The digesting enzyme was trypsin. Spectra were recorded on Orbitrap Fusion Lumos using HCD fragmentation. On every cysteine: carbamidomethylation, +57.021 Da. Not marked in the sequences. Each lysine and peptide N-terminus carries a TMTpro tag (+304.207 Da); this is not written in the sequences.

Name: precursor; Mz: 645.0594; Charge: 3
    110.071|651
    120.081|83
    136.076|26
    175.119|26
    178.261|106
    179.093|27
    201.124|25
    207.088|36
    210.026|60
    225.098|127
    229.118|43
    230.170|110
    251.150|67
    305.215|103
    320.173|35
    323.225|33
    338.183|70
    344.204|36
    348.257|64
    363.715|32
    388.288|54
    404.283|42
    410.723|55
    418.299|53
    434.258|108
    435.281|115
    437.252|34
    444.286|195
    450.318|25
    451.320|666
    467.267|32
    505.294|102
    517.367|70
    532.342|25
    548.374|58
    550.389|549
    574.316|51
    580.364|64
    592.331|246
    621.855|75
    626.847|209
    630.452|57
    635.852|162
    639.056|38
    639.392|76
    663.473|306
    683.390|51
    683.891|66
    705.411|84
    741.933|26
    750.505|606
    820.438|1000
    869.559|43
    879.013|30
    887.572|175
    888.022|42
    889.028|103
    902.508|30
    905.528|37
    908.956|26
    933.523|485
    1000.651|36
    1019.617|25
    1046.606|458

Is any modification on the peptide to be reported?
Modifications to report: none.

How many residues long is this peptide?
12 residues long.

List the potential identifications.
EASIDILHSIVK [0.99]

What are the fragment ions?
451.320 = y1 | 550.389 = y2 | 663.473 = y3 | 750.505 = y4 | 887.572 = y5 | 444.286 = y5^2+ | 1000.651 = y6 | 434.258 = b1 | 505.294 = b2 | 592.331 = b3 | 705.411 = b4 | 820.438 = b5 | 933.523 = b6 | 1046.606 = b7 | 635.852 = b9^2+ | 741.933 = b11^2+ | 869.559 = y5-H2O | 435.281 = y5-H2O^2+ | 574.316 = b3-H2O | 626.847 = b9-H2O^2+ | 683.390 = b10-H2O^2+ | 905.528 = a6 | 639.056 = p-H2O^3+ | 201.124 = internal SI | 207.088 = internal HS-H2O | 225.098 = internal HS | 229.118 = internal ID | 251.150 = internal LH | 320.173 = internal LHS-H2O | 338.183 = internal LHS | 437.252 = internal HSIV | 110.071 = H immonium | 305.215 = intact tag | 639.392 = p-H2O^3+ iso1 | 683.891 = b10-H2O^2+ iso1

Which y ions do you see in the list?
y1, y2, y3, y4, y5 and y6.